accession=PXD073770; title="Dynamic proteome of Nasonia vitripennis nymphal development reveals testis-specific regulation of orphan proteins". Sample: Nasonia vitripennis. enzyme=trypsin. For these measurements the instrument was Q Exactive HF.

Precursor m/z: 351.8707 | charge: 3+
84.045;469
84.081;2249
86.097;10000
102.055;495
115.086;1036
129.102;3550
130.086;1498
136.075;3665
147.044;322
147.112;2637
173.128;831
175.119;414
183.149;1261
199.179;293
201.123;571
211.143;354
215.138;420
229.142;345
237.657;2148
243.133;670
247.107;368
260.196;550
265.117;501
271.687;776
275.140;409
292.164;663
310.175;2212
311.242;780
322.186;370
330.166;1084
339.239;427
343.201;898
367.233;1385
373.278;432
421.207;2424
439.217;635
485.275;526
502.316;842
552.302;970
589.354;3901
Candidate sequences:
  YKPILEYK 99%
Mods: none | Molecular formula: C52H80N10O13 | Monoisotopic mass: 1052.5906 Da | Share of listed intensity explained: 67% | Bonds covered: 5 of 7 | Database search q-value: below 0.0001 | Source protein: Apolipophorins (100120378, A0A7M7G5E8) | Location: 1092-1099 | Taxon: Nasonia vitripennis | Precursor neutral mass: 1052.590 Da | Order taken from the database: Y1-K2, P3-I4
Fragment matches: imm. L/I = 86.097, imm. Y = 136.075, y1-18 = 129.102, y1 = 147.112, y3-18 = 421.207, imm. K-17 = 84.081, y2 = 310.175, y1-17 = 130.086, int(PI-28) = 183.149, y4 = 552.302, int(LE) = 243.133, b2 = 292.164, y3 = 439.217, b4-17 = 485.275, imm. E = 102.055, imm. E-18 = 84.045, int(KPI) = 339.239, int(LE-28) = 215.138, b2-17 = 275.140, int(PI) = 211.143